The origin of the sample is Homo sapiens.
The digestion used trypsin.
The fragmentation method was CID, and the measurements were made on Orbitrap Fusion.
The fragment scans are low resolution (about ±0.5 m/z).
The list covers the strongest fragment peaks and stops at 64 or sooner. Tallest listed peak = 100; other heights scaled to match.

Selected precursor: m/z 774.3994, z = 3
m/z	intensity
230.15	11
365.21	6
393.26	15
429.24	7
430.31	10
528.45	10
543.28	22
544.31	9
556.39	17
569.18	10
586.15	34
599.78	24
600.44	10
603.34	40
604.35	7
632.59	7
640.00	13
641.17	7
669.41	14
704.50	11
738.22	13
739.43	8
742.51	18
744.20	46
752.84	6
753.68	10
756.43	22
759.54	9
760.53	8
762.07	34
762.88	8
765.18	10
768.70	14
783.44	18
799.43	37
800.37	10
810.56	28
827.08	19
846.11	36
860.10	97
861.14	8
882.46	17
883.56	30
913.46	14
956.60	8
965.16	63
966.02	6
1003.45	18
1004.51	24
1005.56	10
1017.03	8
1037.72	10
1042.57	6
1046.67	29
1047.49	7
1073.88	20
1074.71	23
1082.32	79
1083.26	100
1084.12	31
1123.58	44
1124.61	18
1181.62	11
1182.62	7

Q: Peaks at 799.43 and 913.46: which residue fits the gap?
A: The distance between the peaks is 114.03, which fits the residue mass of asparagine (N), 114.04.

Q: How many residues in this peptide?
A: It has 17 residues.

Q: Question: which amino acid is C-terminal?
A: Arginine, R.

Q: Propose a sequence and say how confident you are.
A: [TMT6plex]-YYINVC[Carbamidomethyl]RPLNPVPGC[Carbamidomethyl]NR (99%)

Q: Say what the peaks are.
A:
y5 603.34
y7 799.43
y8 913.46
y10 1123.58
y14²⁺ 827.08
y15²⁺ 883.56
y16²⁺ 965.16
b1 393.26
b2 556.39
b3 669.41
b4 783.44
b5 882.46
b6 1042.57
b7²⁺ 599.78
b10²⁺ 762.07
b11²⁺ 810.56
b12²⁺ 860.10
b15²⁺ 1017.03
b7-NH3 1181.62
b10-H2O²⁺ 752.84
a1 365.21
a2 528.45
precursor-H2O³⁺ 768.70
y5+i 604.35
y7+i 800.37
y10+i 1124.61
b7-NH3+i 1182.62

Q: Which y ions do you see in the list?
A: y5, y7, y8, y10, y14, y15 and y16.

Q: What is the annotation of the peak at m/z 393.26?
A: The peak at m/z 393.26 belongs to b1, i.e. the first residue (Y), charge 1+.

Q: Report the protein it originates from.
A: Cation-independent mannose-6-phosphate receptor (IGF2R, P11717), residues 809 to 825.

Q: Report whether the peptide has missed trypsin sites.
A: No missed sites.